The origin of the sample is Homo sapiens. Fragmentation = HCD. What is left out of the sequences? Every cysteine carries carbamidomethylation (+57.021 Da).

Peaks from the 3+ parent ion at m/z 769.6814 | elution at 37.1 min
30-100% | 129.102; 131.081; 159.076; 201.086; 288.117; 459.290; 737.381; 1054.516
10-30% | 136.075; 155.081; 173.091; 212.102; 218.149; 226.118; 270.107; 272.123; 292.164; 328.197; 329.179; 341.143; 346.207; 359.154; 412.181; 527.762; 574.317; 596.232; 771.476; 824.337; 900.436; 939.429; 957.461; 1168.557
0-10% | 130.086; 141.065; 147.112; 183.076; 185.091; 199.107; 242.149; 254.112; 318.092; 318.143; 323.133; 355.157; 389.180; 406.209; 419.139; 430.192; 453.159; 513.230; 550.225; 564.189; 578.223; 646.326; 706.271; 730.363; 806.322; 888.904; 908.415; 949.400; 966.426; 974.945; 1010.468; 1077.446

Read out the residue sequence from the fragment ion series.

Charge 3+ and m/z 769.6814 put the neutral mass of the precursor at 2306.022 Da.

The y series goes from the C-terminus, and its starting value is water plus a proton (19.018):
y1 147.112: +128.094 = K
y2 218.149: +71.037 = A
y3 346.207: +128.058 = Q
y4 459.290: +113.083 = L/I
y5 574.317: +115.027 = D
y6 737.381: +163.064 = Y
y7 900.436: +163.055 = Y
y8 957.461: +57.025 = G
y9 1054.516: +97.055 = P
y10 1168.557: +114.041 = N
Last y -> MH+ (whole peptide): 1138.47 = a gap that this step does not resolve

b fragments, read from the N-terminus, starting with one proton (1.007):
b2 159.076: +158.069 = possibly A + S, or G + T (order not shown)
b3 288.117: +129.041 = E
b4 359.154: +71.037 = A
b5 430.192: +71.038 = A

Across the two ladders, b 430.192 to the complement of y 1168.557: 709.29 = a gap that this step does not resolve

These singly charged ions give only part of the sequence: (158.069 Da)EAA(709.29 Da)NPGYYDLQAK. L stands for leucine or isoleucine, which have the same mass.

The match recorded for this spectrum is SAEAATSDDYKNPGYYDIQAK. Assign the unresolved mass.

SA accounts for the 158.069 gap (calc. 158.069).
TSDDYK accounts for the 709.29 gap (calc. 709.292).
Its calculated mass is 2306.034 Da, and the precursor gives 2306.022.

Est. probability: 0.99
Fragment ions: y1 147.112; y2 218.149; y3 346.207; y4 459.290; y5 574.317; y6 737.381; y7 900.436; y8 957.461; y9 1054.516; y9++ 527.762; y10 1168.557; y12++ 730.363; y15++ 888.904; y16++ 939.429; y17++ 974.945; y18++ 1010.468; b2 159.076; b3 288.117; b4 359.154; b5 430.192; y1-H2O 129.102; y1-NH3 130.086; y3-H2O 328.197; y3-NH3 329.179; y17-NH3++ 966.426; b2-H2O 141.065; b3-H2O 270.107; b4-H2O 341.143; b5-H2O 412.181; b6-H2O 513.230; a2 131.081; int(PG) 155.081; int(AT) 173.091; int(AE-H2O) 183.076; int(AE) 201.086; int(NP) 212.102; int(IQ) 242.149; int(AEA-H2O) 254.112; int(AEA) 272.123; int(YK) 292.164; int(SDD) 318.092; int(PGY) 318.143; int(YKN) 406.209; int(TSDD) 419.139; int(PGYYD) 596.232; imm Y 136.075